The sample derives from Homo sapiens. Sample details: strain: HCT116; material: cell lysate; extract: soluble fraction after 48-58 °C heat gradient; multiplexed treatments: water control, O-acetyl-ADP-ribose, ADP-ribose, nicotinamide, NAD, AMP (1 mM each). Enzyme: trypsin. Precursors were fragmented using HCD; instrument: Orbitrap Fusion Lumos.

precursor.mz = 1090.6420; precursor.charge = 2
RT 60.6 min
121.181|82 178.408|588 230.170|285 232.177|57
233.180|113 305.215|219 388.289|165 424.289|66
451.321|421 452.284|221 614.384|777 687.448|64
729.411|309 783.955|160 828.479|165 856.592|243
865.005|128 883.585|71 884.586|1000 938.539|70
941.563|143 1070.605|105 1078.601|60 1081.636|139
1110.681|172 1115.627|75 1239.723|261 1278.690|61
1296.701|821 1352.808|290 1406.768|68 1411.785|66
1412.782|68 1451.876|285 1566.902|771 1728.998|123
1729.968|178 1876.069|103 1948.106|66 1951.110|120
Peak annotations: y1 +K[TMTpro] = 451.321 | y2 +Y = 614.384 | y3 +D = 729.411 | y4 +V = 828.479 | y5 +L = 941.563 | y6 +E = 1070.605 | y8 +PE = 1296.701 | y9 +K[TMTpro] = 1728.998 | y9(2+) = 865.005 | b1 +[TMTpro]-F = 452.284 | b2 +K[TMTpro] = 884.586 | b4 +PE = 1110.681 | b5 +E = 1239.723 | b6 +L = 1352.808 | b7 +V = 1451.876 | b8 +D = 1566.902 | b8(2+) = 783.955 | b9 +Y = 1729.968 | y8-18 = 1278.690 | a1 = 424.289 | a2 = 856.592 | prec-18(2+) = 1081.636 | cleaved tag = 305.215
Top hit: [TMTpro]-FK[TMTpro]PEELVDYK[TMTpro] (0.99)
Error: -0.7 ppm
Matched intensity: 77%
Bonds covered: 8 of 9
Measured neutral mass: 2179.269 Da
Residues the ladder does not order: P3-E4